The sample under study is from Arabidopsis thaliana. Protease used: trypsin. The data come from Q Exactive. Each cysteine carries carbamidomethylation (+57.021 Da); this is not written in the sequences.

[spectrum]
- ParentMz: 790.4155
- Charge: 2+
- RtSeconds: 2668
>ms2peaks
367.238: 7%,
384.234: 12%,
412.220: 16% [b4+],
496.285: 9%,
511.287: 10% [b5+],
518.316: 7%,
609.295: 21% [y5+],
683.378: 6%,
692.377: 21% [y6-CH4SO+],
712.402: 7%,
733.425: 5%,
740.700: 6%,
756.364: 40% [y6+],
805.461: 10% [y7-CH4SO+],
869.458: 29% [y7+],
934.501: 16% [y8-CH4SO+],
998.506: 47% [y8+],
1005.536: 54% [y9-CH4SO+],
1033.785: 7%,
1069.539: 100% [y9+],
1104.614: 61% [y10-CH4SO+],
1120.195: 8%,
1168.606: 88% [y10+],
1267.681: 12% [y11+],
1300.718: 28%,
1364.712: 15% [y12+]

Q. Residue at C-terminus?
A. Arginine (R).

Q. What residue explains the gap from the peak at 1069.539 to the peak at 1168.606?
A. gap=99.067; residue=valine (V); residue mass=99.068

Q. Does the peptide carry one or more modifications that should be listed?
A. Yes, modified as follows: oxidation on M12.

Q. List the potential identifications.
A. TNPVVAEIFSLM(+15.99)SR
Probability: 99%

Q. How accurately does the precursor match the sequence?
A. m/z (calc) = 790.4111; error = +5.6 ppm.

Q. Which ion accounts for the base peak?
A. The annotation at m/z 1069.539 is y9+, which stands for the last 9 residues (AEIFSLMSR), charge 1+.

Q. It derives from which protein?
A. Magnesium-protoporphyrin IX monomethyl ester [oxidative] cyclase, chloroplastic (CRD1, Q9M591), residues 160 to 173.